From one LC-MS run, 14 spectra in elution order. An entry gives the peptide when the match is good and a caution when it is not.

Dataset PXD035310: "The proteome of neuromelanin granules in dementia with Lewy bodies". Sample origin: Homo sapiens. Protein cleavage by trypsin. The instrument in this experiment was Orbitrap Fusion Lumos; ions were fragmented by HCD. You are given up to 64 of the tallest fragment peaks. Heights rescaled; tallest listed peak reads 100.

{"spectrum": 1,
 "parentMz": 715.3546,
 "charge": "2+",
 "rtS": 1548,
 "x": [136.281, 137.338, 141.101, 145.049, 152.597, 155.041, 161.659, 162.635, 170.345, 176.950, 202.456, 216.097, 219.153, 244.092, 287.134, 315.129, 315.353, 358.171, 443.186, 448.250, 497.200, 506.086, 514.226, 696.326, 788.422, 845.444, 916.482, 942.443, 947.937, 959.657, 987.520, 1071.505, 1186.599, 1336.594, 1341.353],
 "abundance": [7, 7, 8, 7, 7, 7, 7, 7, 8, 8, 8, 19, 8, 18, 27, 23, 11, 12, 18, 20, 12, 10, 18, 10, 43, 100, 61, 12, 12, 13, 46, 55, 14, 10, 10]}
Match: [Carbamidomethyl]-GEAQAAGPSGVSVSR
Estimated confidence: 60%
Other contenders: GE[Carbamidomethyl]AQAAGPSGVSVSR, 10%
Same sequence; the site is what is uncertain.
Annotation for the leading candidate: 216.097 [a2], 244.092 [b2], 287.134 [a3], 315.129 [b3], 443.186 [b4], 448.250 [y4], 497.200 [b5-17], 514.226 [b5], 788.422 [y8], 845.444 [y9], 916.482 [y10], 987.520 [y11]

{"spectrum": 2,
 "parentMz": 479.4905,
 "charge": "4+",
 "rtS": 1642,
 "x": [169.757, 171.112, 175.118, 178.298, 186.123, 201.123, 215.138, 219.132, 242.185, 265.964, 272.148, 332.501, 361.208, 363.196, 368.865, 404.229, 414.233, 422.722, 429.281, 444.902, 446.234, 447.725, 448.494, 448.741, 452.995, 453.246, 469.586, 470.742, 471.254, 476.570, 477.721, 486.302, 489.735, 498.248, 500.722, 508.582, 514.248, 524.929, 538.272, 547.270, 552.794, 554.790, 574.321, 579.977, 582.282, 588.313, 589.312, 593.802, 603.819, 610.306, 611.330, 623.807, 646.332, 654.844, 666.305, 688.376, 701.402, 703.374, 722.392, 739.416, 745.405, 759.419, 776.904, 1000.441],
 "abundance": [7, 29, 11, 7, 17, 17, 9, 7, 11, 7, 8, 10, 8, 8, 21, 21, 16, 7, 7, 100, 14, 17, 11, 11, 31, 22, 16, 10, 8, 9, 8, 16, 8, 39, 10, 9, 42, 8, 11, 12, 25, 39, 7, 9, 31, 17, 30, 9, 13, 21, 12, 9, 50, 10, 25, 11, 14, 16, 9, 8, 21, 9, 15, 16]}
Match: AVGDKLPEC[Carbamidomethyl]EAVC[Carbamidomethyl]GK[Carbamidomethyl]PK
Estimated confidence: 45%
Other contenders: AVGDKLPE[Carbamidomethyl]C[Carbamidomethyl]EAVC[Carbamidomethyl]GKPK, 10%; AVGDKLPEC[Carbamidomethyl]E[Carbamidomethyl]AVC[Carbamidomethyl]GKPK, 10%; AVGDKLPEC[Carbamidomethyl]EAVC[Carbamidomethyl]GKPK[Carbamidomethyl], 10%
Same sequence; the site is what is uncertain.
Annotation for the leading candidate: 171.112 [b2], 414.233 [internal-GDKL], 429.281 [y3], 453.246 [b5-18], 471.254 [b5], 486.302 [y4], 524.929 [y13(3+)], 582.282 [y15(3+)], 646.332 [y5], 666.305 [y11(2+)], 745.405 [y6]

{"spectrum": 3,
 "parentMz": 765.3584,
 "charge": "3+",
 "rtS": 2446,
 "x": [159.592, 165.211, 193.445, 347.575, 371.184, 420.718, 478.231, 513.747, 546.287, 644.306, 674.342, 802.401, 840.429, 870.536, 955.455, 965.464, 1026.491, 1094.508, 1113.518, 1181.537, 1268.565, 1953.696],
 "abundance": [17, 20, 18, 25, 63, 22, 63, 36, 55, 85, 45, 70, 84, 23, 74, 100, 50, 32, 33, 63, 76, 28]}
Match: [Carbamidomethyl]-RQTSGGPVDASSEYQQELER
Estimated confidence: 65%
Other contenders: none in contention
Annotation: 371.184 [b7(2+)], 420.718 [b8(2+)], 478.231 [b9(2+)], 513.747 [b10(2+)], 546.287 [y4], 644.306 [b6], 674.342 [y5], 802.401 [y6], 840.429 [b8], 955.455 [b9], 965.464 [y7], 1026.491 [b10], 1094.508 [y8], 1113.518 [b11], 1181.537 [y9], 1268.565 [y10]

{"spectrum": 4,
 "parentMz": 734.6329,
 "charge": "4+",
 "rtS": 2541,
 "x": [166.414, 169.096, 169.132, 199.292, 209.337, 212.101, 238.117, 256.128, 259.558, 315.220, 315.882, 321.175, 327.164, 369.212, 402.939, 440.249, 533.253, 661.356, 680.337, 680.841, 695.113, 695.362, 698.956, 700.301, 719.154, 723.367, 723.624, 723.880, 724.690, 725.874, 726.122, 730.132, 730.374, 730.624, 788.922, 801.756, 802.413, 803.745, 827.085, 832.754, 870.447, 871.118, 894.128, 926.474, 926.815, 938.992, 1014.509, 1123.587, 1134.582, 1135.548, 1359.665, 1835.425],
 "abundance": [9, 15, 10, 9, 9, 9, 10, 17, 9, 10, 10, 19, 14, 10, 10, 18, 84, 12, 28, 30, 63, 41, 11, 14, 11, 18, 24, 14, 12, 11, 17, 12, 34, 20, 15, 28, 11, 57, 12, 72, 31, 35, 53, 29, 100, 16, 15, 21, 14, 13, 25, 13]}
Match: [Carbamidomethyl]-TPALSPQRPLTTQQPQSGTLKDPDSSK
Estimated confidence: 40%
Other contenders: none in contention
Annotation: 169.096 [internal-PA], 238.117 [b2-18], 256.128 [b2], 321.175 [y3], 327.164 [b3], 369.212 [internal-PALS], 440.249 [b4], 533.253 [y5], 680.337 [y13(2+)], 680.841 [y13(2+) M+1], 695.113 [y26(4+)], 695.362 [y26(4+) M+1], 730.132 [precursor-18(4+)], 730.374 [precursor-17(4+)], 730.624 [precursor-17(4+) M+1], 788.922 [b14(2+)], 801.756 [b22(3+)], 803.745 [y22(3+)], 832.754 [y23(3+)], 870.447 [y24(3+)], 894.128 [y25(3+)], 926.474 [y26(3+)], 1014.509 [y19(2+)], 1359.665 [y13]

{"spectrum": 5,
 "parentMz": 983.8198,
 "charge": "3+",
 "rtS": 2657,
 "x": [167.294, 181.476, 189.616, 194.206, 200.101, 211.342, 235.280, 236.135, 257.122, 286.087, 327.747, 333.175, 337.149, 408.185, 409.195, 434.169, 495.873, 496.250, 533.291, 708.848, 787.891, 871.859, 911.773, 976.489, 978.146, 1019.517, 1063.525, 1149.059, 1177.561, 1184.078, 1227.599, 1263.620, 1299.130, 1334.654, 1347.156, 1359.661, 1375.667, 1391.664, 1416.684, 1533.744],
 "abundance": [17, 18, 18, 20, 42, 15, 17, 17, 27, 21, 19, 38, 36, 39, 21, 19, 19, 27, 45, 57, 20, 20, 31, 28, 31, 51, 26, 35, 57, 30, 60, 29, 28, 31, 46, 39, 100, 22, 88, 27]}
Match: AQGPAASAEEPKPVEAPAANSDQTVTVK[Carbamidomethyl]E
Estimated confidence: 25%
Other contenders: AQGPAASAEEPKPVEAPAANSDQTVTVKE[Carbamidomethyl], 15%
Same sequence; the site is what is uncertain.
Annotation for the leading candidate: 200.101 [b2], 257.122 [b3], 333.175 [y2], 337.149 [b4-17], 408.185 [b5-17], 496.250 [b6], 533.291 [y4], 708.848 [y13(2+)], 976.489 [y8], 978.146 [precursor-17(3+)], 1019.517 [y19(2+)], 1063.525 [y9], 1177.561 [y10], 1184.078 [y22(2+)], 1227.599 [y23(2+)], 1347.156 [y26(2+)], 1375.667 [y27(2+)], 1416.684 [y13], 1533.744 [b16]

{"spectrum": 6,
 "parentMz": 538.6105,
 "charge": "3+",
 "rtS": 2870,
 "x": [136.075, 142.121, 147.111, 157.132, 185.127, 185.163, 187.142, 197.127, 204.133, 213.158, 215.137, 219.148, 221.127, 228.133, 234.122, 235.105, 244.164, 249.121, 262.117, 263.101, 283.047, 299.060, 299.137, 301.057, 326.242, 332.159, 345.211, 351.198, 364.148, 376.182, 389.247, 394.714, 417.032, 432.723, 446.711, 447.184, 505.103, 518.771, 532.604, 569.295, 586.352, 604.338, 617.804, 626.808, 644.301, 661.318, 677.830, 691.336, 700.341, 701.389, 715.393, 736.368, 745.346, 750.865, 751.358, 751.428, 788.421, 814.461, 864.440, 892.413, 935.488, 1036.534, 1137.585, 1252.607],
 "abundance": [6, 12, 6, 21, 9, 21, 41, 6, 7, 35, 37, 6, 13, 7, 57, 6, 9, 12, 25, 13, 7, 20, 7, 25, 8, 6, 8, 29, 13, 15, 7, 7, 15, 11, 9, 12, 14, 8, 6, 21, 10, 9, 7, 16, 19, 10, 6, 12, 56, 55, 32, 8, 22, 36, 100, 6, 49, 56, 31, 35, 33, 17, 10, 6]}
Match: LTFDTTFSPNTGKK[Carbamidomethyl]
Estimated confidence: 40%
Other contenders: LTFDTTFSPNTGK[Carbamidomethyl]K, 35%
Same sequence; the site is what is uncertain.
Annotation for the leading candidate: 187.142 [a2], 197.127 [b2-18], 204.133 [y1], 215.137 [b2], 332.159 [internal-FSP], 351.198 [y6(2+)], 364.148 [internal-TFD], 389.247 [y3], 394.714 [y7(2+)], 518.771 [y9(2+)], 532.604 [precursor-18(3+)], 569.295 [y10(2+)], 604.338 [y5], 617.804 [y11-18(2+)], 626.808 [y11(2+)], 661.318 [b6-18], 691.336 [y12-18(2+)], 700.341 [y12(2+)], 701.389 [y6], 750.865 [y13(2+)], 788.421 [y7], 935.488 [y8], 1036.534 [y9], 1137.585 [y10], 1252.607 [y11]

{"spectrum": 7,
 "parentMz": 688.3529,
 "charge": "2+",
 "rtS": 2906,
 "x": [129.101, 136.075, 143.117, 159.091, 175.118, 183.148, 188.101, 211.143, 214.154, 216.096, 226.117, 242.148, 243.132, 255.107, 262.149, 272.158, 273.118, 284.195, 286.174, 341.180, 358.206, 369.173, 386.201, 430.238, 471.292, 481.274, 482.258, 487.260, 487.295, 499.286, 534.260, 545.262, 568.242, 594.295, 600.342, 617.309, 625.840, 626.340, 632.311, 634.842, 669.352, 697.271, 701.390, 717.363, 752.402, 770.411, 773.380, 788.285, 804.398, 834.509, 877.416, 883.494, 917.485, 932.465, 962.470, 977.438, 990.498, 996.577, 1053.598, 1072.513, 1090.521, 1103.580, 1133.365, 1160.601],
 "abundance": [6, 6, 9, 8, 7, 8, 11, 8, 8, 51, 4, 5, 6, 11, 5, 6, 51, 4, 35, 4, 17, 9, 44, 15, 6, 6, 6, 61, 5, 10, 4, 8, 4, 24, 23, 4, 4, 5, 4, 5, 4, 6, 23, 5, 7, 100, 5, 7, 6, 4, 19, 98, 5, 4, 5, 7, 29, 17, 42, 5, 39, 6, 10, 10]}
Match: unknown

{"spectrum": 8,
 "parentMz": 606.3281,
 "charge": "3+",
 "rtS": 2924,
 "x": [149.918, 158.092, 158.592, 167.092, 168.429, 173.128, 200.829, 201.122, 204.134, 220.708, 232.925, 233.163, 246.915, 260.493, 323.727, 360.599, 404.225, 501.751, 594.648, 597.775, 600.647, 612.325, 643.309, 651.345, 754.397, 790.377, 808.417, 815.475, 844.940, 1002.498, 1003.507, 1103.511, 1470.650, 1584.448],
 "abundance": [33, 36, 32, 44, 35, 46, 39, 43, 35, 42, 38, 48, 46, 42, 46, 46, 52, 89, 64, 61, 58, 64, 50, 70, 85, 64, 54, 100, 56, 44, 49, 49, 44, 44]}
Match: RPAILTYH[Carbamidomethyl]DVGLNYK
Estimated confidence: 30%
Other contenders: RPAILTYHDVGLNYK[Carbamidomethyl], 10%
Same sequence; the site is what is uncertain.
Annotation for the leading candidate: 501.751 [y8(2+)], 600.647 [precursor-17(3+)], 612.325 [b10(2+)], 754.397 [b13(2+)], 808.417 [y7], 815.475 [b7], 1002.498 [y8], 1003.507 [y8 M+1]

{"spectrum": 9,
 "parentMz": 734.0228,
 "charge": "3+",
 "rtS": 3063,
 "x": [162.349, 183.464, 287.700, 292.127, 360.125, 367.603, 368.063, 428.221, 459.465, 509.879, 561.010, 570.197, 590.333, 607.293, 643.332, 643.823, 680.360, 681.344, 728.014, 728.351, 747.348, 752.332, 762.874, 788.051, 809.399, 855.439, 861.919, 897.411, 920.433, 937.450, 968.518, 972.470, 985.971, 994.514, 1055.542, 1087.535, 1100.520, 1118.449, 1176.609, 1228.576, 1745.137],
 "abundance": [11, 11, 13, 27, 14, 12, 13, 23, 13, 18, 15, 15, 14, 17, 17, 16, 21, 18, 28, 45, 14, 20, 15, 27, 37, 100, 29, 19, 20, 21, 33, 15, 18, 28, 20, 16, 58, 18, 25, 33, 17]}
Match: [Carbamidomethyl]-KQTIDNSQGAYQEAFDISK
Estimated confidence: 25%
Other contenders: K[Carbamidomethyl]QTIDNSQGAYQEAFDISK, 5%
Same sequence; the site is what is uncertain.
Annotation for the leading candidate: 292.127 [internal-GAY], 643.332 [b5], 680.360 [y6], 728.014 [precursor-18(3+)], 728.351 [precursor-17(3+)], 752.332 [b13-17(2+)], 809.399 [y7], 920.433 [y8-17], 937.450 [y8], 972.470 [b8], 1100.520 [b10], 1228.576 [y11]

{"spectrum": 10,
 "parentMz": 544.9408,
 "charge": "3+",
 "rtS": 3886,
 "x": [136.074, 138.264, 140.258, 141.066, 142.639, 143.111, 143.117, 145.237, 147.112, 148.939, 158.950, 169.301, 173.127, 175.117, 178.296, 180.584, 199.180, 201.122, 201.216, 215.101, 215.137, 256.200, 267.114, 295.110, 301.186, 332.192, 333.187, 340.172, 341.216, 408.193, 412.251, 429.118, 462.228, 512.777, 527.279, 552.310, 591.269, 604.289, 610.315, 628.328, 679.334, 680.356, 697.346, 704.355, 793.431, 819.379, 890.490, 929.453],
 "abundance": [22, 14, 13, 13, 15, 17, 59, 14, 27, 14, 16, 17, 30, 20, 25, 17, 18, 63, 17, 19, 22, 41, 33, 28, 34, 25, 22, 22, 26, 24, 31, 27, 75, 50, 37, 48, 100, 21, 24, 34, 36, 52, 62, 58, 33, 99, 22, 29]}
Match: [Carbamidomethyl]-ILGADTSVDLEETGR
Estimated confidence: 75%
Other contenders: none in contention
Annotation: 143.117 [a1], 175.117 [y1], 215.101 [internal-VD], 256.200 [a2], 333.187 [y3], 341.216 [b3], 412.251 [b4], 462.228 [y4], 527.279 [b5], 591.269 [y5], 610.315 [b6-18], 628.328 [b6], 697.346 [b7-18], 704.355 [y6], 819.379 [y7], 929.453 [b9]

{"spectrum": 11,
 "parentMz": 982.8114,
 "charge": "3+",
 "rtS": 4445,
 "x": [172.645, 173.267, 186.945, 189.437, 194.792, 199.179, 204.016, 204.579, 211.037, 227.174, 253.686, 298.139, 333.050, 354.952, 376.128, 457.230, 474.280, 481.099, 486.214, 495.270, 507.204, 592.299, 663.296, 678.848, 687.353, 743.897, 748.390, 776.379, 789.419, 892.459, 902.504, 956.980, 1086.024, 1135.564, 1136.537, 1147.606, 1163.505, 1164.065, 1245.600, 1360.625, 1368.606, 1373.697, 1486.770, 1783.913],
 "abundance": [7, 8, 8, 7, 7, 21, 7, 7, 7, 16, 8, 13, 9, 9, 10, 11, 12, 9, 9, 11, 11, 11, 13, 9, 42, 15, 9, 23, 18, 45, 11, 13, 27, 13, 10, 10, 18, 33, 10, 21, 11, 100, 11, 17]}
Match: LIDDYGVEEEPAELPEGTSLTVDNK[Carbamidomethyl]R
Estimated confidence: 70%
Other contenders: none in contention
Annotation: 199.179 [a2], 227.174 [b2], 298.139 [internal-EPA], 457.230 [b4], 474.280 [y3], 495.270 [y8(2+)], 507.204 [internal-IDDY], 678.848 [y12-17(2+)], 687.353 [y12(2+)], 743.897 [y13(2+)], 748.390 [a7], 776.379 [b7], 789.419 [y6], 892.459 [y16(2+)], 902.504 [y7], 956.980 [y17(2+)], 1086.024 [y19(2+)], 1135.564 [y20(2+)], 1147.606 [y10], 1163.505 [b10], 1164.065 [y21(2+)], 1245.600 [y22(2+)], 1360.625 [y24(2+)], 1373.697 [y12], 1486.770 [y13], 1783.913 [y16]

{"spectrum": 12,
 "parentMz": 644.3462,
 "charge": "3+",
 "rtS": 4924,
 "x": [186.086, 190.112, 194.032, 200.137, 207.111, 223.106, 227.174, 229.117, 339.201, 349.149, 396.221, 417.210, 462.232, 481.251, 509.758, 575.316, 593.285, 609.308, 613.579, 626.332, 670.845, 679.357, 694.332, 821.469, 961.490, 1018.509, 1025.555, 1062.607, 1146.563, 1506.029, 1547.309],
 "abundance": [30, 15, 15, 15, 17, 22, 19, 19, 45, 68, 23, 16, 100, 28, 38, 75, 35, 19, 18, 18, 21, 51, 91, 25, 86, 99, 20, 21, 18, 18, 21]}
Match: [Carbamidomethyl]-AGYIIPLQGPGLTTTESR
Estimated confidence: 75%
Other contenders: none in contention
Annotation: 186.086 [b2], 227.174 [internal-II], 339.201 [internal-PLQ], 349.149 [b3], 396.221 [internal-PLQG], 462.232 [b4], 481.251 [y9(2+)], 509.758 [y10(2+)], 575.316 [b5], 593.285 [y5], 694.332 [y6], 961.490 [y9], 1018.509 [y10], 1146.563 [y11]

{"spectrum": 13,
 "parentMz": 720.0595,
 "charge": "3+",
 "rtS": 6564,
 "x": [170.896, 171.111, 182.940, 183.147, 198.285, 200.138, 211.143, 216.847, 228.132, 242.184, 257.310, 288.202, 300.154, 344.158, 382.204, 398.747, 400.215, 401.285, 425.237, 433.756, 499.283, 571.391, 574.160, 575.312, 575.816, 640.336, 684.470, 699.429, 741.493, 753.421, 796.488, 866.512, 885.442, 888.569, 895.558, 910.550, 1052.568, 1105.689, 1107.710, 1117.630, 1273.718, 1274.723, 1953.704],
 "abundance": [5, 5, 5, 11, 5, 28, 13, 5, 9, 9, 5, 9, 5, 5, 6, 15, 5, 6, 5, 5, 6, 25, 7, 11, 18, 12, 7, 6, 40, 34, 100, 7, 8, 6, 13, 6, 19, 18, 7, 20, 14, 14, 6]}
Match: [Carbamidomethyl]-GLTAVSNNAGVDNFGLGLLLR
Estimated confidence: 65%
Other contenders: none in contention
Annotation: 200.138 [a2], 228.132 [b2], 288.202 [y2], 382.204 [b4-18], 400.215 [b4], 401.285 [y3], 499.283 [b5], 571.391 [y5], 684.470 [y6], 741.493 [y7], 885.442 [b9], 888.569 [y8], 1117.630 [y10], 1273.718 [y12], 1274.723 [y12 M+1]

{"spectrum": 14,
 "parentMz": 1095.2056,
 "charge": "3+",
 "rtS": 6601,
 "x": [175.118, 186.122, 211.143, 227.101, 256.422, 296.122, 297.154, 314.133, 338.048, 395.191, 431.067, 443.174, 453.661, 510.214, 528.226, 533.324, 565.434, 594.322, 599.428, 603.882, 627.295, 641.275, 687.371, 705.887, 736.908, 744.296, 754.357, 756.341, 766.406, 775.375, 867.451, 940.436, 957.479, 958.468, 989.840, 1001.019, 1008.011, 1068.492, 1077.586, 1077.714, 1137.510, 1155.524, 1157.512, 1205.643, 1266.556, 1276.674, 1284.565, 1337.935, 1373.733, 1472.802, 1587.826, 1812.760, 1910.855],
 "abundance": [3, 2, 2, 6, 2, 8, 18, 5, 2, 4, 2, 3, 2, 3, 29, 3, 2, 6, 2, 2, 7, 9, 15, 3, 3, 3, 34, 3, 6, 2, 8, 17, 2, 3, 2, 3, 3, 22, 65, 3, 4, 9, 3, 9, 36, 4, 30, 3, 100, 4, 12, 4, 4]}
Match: [Carbamidomethyl]-IPEDEIWQSEPESVDVPAQPITTTFLER
Estimated confidence: 40%
Other contenders: IPED[Carbamidomethyl]EIWQSEPESVDVPAQPITTTFLER, 10%; IPE[Carbamidomethyl]DEIWQSEPESVDVPAQPITTTFLER, 10%; IPEDE[Carbamidomethyl]IWQSEPESVDVPAQPITTTFLER, 10%
Same sequence; the site is what is uncertain.
Annotation for the leading candidate: 175.118 [y1], 211.143 [internal-PI], 227.101 [internal-PE], 296.122 [internal-SEP-18], 297.154 [internal-PAQ], 314.133 [internal-SEP], 443.174 [internal-SEPE], 528.226 [internal-PESVD], 594.322 [y10-18(2+)], 627.295 [internal-PESVDV], 641.275 [b5], 687.371 [y12(2+)], 736.908 [y13(2+)], 754.357 [b6], 766.406 [y6], 867.451 [y7], 940.436 [b7], 1068.492 [b8], 1077.586 [y9], 1137.510 [b9-18], 1155.524 [b9], 1205.643 [y10], 1266.556 [b10-18], 1276.674 [y11], 1284.565 [b10], 1373.733 [y12], 1472.802 [y13], 1587.826 [y14], 1910.855 [b16]